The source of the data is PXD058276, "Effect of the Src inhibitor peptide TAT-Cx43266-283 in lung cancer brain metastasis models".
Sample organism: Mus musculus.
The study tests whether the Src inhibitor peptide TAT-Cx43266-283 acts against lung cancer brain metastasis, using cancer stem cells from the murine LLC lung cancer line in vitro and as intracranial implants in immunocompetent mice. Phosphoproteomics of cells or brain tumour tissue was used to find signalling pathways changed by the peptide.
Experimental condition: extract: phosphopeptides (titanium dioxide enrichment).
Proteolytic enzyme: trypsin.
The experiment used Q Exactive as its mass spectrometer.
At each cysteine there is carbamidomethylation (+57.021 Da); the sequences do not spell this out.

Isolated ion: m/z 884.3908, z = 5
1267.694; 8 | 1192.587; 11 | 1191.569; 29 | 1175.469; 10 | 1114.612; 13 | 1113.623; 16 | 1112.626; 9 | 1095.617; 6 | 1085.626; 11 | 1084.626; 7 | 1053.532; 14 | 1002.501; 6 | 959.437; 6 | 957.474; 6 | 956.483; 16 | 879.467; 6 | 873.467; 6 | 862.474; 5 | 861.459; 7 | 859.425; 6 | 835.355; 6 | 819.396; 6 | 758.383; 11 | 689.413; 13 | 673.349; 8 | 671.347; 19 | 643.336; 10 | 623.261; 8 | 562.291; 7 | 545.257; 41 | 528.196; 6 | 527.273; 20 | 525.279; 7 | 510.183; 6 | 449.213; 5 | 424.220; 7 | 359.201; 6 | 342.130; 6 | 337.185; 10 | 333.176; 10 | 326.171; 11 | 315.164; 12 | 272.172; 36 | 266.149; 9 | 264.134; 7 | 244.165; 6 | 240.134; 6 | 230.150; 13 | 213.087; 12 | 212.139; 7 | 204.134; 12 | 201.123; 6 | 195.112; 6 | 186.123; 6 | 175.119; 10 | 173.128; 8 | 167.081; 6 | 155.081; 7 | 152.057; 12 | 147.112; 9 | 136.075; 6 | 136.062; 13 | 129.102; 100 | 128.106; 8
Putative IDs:
1) VTKPDLVHQEAVDKEESYES(ph)SGEHES(ph)LTMESLKPDEGK (0.10)
2) VTKPDLVHQEAVDKEESYESS(ph)GEHES(ph)LTMESLKPDEGK (0.05)
3) VTKPDLVHQEAVDKEESYES(ph)S(ph)GEHESLTMESLKPDEGK (0.05)
4) VTKPDLVHQEAVDKEES(ph)YESSGEHES(ph)LTMESLKPDEGK (0.05)
The fragments leave the site open.
Measured neutral mass: 4416.918 Da
Explained peaks for the first candidate: 129.102 y1-H2O, 136.075 immonium Y, 147.112 y1, 173.128 a2, 186.123 y2-H2O, 201.123 b2, 204.134 y2, 315.164 y3-H2O, 333.176 y3, 545.257 y5, 673.349 y6, 873.467 y8, 1002.501 y9, 1175.469 y20 2+